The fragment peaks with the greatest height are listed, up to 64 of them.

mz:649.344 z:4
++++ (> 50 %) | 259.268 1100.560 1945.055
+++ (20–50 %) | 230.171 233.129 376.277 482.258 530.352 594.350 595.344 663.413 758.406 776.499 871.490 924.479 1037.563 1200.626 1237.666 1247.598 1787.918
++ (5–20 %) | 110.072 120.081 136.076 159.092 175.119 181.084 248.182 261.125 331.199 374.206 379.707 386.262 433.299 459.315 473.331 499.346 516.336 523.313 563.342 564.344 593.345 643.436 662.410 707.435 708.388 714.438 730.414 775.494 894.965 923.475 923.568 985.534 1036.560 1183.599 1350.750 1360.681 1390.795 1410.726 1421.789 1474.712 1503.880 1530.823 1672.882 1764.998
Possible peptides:
- [TMT6plex]-DHLYLNDM[Oxidation]LNWNLLAM[Oxidation]K[TMT6plex] - firm
Modified residues: a TMT 6/10/11-plex tag on the N-terminus, oxidation on M8, oxidation on M16 and a TMT 6/10/11-plex tag on K17; Chemical formula: C111[13C]8H186N26[15N]2O32S2; Calculated mass: 2593.3438 Da; Matched intensity: 41%; Bond coverage: 12 of 16; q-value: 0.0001; Protein match: Uncharacterized protein YuzM (yuzM, C0H3R1); Residues: 18-34; Precursor neutral mass: 2593.347 Da
Identified fragments: [(110.072, "immonium H"), (136.076, "immonium Y"), (159.092, "immonium W"), (230.171, "tag ion"), (376.277, "y1"), (379.707, "b4++"), (459.315, "y2-CH4SO"), (482.258, "b2"), (523.313, "y2"), (530.352, "y3-CH4SO"), (594.350, "y3"), (595.344, "b3"), (643.436, "y4-CH4SO"), (707.435, "y4"), (730.414, "a4"), (758.406, "b4"), (871.490, "b5"), (985.534, "b6"), (1100.560, "b7"), (1183.599, "b8-CH4SO"), (1247.598, "b8"), (1360.681, "b9"), (1410.726, "b10-CH4SO")]

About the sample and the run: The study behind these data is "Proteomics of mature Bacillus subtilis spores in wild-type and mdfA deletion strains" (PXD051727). Organism(s): Bacillus subtilis PY79. Recorded for this sample: strain: PY79; material: mature spores; extract: high pH reversed-phase peptide fraction; fraction: 6. The sample was digested using trypsin. Acquisition instrument: Orbitrap Fusion.